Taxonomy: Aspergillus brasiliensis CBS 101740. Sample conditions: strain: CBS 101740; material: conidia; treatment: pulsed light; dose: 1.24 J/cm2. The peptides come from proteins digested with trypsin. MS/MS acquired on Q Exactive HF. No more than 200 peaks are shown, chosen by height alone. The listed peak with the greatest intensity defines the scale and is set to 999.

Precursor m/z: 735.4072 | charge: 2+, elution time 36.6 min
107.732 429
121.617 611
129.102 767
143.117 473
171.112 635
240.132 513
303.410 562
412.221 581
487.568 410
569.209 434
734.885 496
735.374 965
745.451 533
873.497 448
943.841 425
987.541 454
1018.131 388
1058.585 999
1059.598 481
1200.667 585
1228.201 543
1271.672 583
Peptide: TPAAAANQTVSIVAR [probable]
Calculated mass: 1468.7998 Da
Explained intensity: 43%
Bond coverage: 6 of 14
Protein: T-complex protein 1 subunit delta (ASPBRDRAFT_116830, A0A1L9UVB0)
Protein positions: 384-398
Organism: Aspergillus brasiliensis
Precursor neutral mass: 1468.800 Da
Order taken from the database: T1-P2, T9-R15
Identified fragments:
171.112 → a2
240.132 → PAA internal
412.221 → b5
745.451 → y7
873.497 → y8
987.541 → y9
1058.585 → y10
1200.667 → y12
1271.672 → y13